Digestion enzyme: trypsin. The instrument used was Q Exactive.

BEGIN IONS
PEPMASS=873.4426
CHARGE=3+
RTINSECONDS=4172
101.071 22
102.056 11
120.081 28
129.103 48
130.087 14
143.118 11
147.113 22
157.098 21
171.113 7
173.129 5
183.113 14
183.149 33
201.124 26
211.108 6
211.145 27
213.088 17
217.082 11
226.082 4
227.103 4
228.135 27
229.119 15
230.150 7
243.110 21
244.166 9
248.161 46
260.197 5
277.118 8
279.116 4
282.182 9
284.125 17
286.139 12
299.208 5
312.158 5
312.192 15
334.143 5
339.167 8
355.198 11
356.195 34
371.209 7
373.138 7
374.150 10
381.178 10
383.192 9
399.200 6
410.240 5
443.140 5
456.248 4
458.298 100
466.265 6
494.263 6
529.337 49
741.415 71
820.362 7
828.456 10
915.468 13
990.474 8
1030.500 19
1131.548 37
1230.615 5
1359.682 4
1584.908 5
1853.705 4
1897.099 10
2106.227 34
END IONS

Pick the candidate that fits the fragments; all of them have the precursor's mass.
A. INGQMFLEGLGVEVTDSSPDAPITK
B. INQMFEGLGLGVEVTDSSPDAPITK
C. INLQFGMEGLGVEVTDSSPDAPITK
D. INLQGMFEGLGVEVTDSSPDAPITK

(B)
Matched b and y ion counts: 14 for A, 16 for B, 14 for C and 14 for D.

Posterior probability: 99%
Fragment ions: 101.071 (immonium Q); 102.056 (immonium E); 120.081 (immonium F); 129.103 (y1-H2O+); 130.087 (y1-NH3+); 143.118 (int GL-CO); 147.113 (y1+); 157.098 (int GV); 171.113 (int GL); 173.129 (int VT-CO); 183.113 (int VT-H2O); 183.149 (int PI-CO); 201.124 (int VT); 211.108 (b2-NH3+); 211.145 (int PI); 213.088 (int PD); 217.082 (int TD); 228.135 (b2+); 229.119 (int VE); 230.150 (y2-H2O+); 243.110 (int NQ); 248.161 (y2+); 277.118 (int FE); 279.116 (int MF); 282.182 (int API); 284.125 (int PDA); 286.139 (int GVE); 312.192 (int PIT); 334.143 (int FEG); 339.167 (b3-NH3+); 356.195 (b3+); 371.209 (y7++); 374.150 (int NQM); 381.178 (int PDAP); 458.298 (y4+); 494.263 (int PDAPI); 529.337 (y5+); 741.415 (y7+); 820.362 (b7+); 828.456 (y8+); 915.468 (y9+); 990.474 (b9+); 1030.500 (y10+); 1131.548 (y11+); 1230.615 (y12+); 1359.682 (y13+)